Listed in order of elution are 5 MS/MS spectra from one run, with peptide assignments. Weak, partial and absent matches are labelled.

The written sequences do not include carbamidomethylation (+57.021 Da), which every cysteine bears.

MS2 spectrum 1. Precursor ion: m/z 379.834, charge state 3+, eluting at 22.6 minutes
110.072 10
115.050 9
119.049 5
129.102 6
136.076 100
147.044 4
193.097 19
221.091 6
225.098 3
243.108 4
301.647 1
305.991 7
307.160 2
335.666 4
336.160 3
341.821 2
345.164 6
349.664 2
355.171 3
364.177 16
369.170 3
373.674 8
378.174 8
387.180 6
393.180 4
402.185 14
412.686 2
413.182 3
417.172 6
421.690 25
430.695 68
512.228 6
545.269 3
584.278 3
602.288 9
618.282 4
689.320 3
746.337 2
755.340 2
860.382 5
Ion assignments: {"243.108": "y2 +HS", "417.172": "y4 +SS", "545.269": "y5 +K", "602.288": "y6 +G", "301.647": "y6^2+", "689.320": "y7 +S", "345.164": "y7^2+", "746.337": "y8 +G", "373.674": "y8^2+", "402.185": "y9^2+ +G", "860.382": "y10 +G", "430.695": "y10^2+", "512.228": "y11^2+ +Y", "341.821": "y11^3+", "115.050": "b2 +GG", "225.098": "y2-H2O", "584.278": "y6-H2O", "336.160": "y7-H2O^2+", "393.180": "y9-H2O^2+", "421.690": "y10-H2O^2+", "193.097": "internal-GY-CO", "221.091": "internal-GY", "110.072": "imm H", "136.076": "imm Y"}
Top candidate: GGYGGGSGKSSHS
Probability correct: 0.99
Bond coverage: 9 of 12 | Species: Homo sapiens

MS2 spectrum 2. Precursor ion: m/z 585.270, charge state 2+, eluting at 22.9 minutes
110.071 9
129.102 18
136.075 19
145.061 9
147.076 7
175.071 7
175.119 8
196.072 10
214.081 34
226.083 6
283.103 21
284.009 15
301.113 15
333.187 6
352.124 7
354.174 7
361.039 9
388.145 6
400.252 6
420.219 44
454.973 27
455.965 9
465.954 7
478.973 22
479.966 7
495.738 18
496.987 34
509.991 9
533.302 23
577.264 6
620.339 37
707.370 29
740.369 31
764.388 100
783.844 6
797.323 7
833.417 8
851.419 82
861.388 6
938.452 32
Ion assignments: {"175.119": "y1 +R", "333.187": "y3 +SA", "420.219": "y4 +S", "533.302": "y5 +I", "620.339": "y6 +S", "707.370": "y7 +S", "764.388": "y8 +G", "851.419": "y9 +S", "938.452": "y10 +S", "145.061": "b2 +GS", "833.417": "y9-H2O", "214.081": "b3-H2O", "301.113": "b4-H2O", "388.145": "b5-H2O", "147.076": "internal-SS-CO", "175.071": "internal-SS"}
Top candidate: GSSSSGSSISSAR
Probability correct: 0.99
Bond coverage: 10 of 12 | Species: Homo sapiens

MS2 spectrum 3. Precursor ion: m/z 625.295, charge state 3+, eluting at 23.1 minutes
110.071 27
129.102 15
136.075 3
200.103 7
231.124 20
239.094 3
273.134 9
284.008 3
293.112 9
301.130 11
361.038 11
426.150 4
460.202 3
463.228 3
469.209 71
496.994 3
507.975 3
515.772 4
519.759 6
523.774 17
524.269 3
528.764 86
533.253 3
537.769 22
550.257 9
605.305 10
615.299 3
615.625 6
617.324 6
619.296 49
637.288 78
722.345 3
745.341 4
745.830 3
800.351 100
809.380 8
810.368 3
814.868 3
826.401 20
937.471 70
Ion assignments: {"463.228": "y5", "550.257": "y6 +S", "637.288": "y7 +S", "800.351": "y8 +Y", "469.209": "y9^2+ +H", "533.253": "y10^2+ +K", "745.341": "y14^2+", "722.345": "b6", "809.380": "b7 +S", "937.471": "b8 +K", "537.769": "b9^2+ +H", "619.296": "b10^2+ +Y", "460.202": "y9-H2O^2+", "814.868": "y15-NH3^2+", "528.764": "b9-H2O^2+", "273.134": "internal-HY-CO", "301.130": "internal-HY", "110.071": "imm H", "136.075": "imm Y"}
Top candidate: (+42.01)-SVRYSSSKHYSSSRSGG
Probability correct: 0.99
Bond coverage: 8 of 16 | Species: Homo sapiens

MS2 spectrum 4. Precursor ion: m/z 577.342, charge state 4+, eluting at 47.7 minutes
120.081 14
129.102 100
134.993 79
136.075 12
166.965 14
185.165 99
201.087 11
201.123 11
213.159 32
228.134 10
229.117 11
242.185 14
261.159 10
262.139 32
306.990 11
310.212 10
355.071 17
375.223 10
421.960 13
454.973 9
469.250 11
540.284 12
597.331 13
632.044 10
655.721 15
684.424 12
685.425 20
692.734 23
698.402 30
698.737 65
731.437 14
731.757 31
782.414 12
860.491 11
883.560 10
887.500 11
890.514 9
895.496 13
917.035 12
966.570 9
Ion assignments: {"262.139": "y2 +KD", "375.223": "y3 +L", "684.424": "y6 +PLV", "883.560": "y8 +KA", "890.514": "y17^2+", "698.402": "y20^3+ +EAL", "213.159": "b2 +IV", "469.250": "b9-NH3^2+", "185.165": "a2", "310.212": "internal-PLV", "685.425": "y6 iso1", "698.737": "y20^3+ iso1"}
Top candidate: IVEALNGKEVAAQVKAPLVLKD with an M+1 precursor
Probability correct: 0.80
Other candidates: IVEALN(+0.98)GKEVAAQVKAPLVLKD (confidence 0.05)
Deamidation and a 13C precursor both add about 1 Da.
Species: Homo sapiens

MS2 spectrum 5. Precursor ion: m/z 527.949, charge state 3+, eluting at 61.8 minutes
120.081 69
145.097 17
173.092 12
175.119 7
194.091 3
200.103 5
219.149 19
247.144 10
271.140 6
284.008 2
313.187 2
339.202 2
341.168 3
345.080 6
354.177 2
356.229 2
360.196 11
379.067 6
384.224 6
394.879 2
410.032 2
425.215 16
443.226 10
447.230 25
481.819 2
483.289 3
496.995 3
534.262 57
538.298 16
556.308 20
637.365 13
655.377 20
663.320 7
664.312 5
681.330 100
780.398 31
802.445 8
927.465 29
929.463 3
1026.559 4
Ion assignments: {"175.119": "y1 +R", "360.196": "y3 +GQ", "447.230": "y4 +S", "534.262": "y5 +S", "681.330": "y6 +F", "341.168": "y6^2+", "780.398": "y7 +V", "927.465": "y8 +F", "173.092": "b2 +TA", "443.226": "b6", "556.308": "b7 +L", "655.377": "b8 +V", "802.445": "b9 +F", "663.320": "y6-H2O", "354.177": "b5-H2O", "425.215": "b6-H2O", "538.298": "b7-H2O", "637.365": "b8-H2O", "145.097": "a2", "200.103": "internal-AAG", "219.149": "internal-VF-CO", "247.144": "internal-VF", "271.140": "internal-AAGA", "313.187": "internal-GAAL", "120.081": "imm F"}
Top candidate: TAAGAALVFVFSSGQR
Probability correct: 0.99
Bond coverage: 10 of 15 | Species: Homo sapiens

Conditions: The sample derives from Homo sapiens. Ions fragmented via HCD.